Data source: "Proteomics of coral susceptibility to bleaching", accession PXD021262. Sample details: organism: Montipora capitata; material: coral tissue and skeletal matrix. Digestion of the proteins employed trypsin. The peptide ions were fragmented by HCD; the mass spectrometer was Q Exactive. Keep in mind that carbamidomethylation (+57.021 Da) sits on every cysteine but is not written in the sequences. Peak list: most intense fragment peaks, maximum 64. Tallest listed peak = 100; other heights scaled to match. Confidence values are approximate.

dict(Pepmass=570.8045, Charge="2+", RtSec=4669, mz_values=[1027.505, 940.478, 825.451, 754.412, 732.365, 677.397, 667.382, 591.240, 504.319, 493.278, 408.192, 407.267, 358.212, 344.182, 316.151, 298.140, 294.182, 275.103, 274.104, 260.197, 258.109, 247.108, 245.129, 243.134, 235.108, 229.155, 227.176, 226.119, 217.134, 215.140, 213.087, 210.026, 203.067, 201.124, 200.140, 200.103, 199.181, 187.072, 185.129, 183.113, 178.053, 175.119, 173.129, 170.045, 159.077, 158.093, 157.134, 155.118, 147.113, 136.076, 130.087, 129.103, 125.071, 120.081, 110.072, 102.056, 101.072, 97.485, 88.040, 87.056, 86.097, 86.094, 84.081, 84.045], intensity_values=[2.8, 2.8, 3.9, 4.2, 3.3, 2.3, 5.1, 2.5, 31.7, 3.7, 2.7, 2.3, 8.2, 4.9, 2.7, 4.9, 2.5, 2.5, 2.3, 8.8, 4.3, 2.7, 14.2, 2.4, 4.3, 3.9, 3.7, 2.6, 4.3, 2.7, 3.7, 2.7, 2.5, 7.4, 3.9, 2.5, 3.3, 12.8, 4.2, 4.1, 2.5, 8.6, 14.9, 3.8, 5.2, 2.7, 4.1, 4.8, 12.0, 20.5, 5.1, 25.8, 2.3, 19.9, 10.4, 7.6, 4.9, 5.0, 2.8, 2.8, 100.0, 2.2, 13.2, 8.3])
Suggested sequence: LSDASYPFIK [moderate]; alternatively LSDASYPFLK [very weak]
The I/L forms fit the peaks equally well.
Fragment assignments under the best match: 147.113 [y1 +K], 260.197 [y2 +I], 407.267 [y3 +F], 504.319 [y4 +P], 667.382 [y5 +Y], 754.412 [y6 +S], 825.451 [y7 +A], 940.478 [y8 +D], 1027.505 [y9 +S], 201.124 [b2 +LS], 316.151 [b3 +D], 129.103 [y1-H2O], 130.087 [y1-NH3], 183.113 [b2-H2O], 298.140 [b3-H2O], 173.129 [a2], 159.077 [AS internal], 187.072 [DA internal], 203.067 [SD internal], 217.134 [PF-CO internal], 245.129 [PF internal], 274.104 [SDA internal], 358.212 [PFI internal], 408.192 [YPF internal], 84.081 [immonium K-NH3], 86.097 [immonium L/I], 88.040 [immonium D], 120.081 [immonium F], 136.076 [immonium Y]